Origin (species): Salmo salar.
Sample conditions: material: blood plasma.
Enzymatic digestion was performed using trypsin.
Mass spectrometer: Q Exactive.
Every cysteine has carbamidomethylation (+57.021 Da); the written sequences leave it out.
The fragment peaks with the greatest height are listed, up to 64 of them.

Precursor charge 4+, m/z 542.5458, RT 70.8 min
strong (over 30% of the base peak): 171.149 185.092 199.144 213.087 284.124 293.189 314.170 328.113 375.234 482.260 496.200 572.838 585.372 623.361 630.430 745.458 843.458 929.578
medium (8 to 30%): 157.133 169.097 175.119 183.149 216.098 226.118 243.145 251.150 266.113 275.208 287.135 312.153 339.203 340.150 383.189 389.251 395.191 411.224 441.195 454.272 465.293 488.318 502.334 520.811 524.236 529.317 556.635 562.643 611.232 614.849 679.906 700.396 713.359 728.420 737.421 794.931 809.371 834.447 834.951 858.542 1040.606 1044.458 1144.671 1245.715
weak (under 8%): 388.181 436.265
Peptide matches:
1. VVDPAPDDLTSQALDKLNKK (near certain)
Mods: none; Chemical formula: C94H159N25O33; Calculated monoisotopic mass: 2166.1532 Da; Precursor error: +0.4 ppm; Bonds covered: 17 of 19; Precursor neutral mass: 2166.154 Da; Residues whose order the peaks leave open: none
Marked peaks: int(PA) (169.097); a2 (171.149); int(DP-CO) (185.092); b2 (199.144); int(DP) (213.087); int(SQ) (216.098); int(NK) (243.145); y2 (275.208); int(DPA) (284.124); int(SQA) (287.135); int(VDP) (312.153); b3 (314.170); int(PDD) (328.113); int(TSQA) (388.181); y3 (389.251); b4 (411.224); int(PDDL) (441.195); y8²⁺ (465.293); b5 (482.260); int(PAPDD) (496.200); y4 (502.334); y9-NH3²⁺ (520.811); y9²⁺ (529.317); y15³⁺ (562.643); y10²⁺ (572.838); y11-NH3²⁺ (614.849); y11²⁺ (623.361); y5 (630.430); y12²⁺ (679.906); y13²⁺ (737.421); y6 (745.458); y14²⁺ (794.931); b8 (809.371); y15-H2O²⁺ (834.447); y15-NH3²⁺ (834.951); y15²⁺ (843.458); y7 (858.542); y8 (929.578); y9-NH3 (1040.606); y10 (1144.671); y11 (1245.715)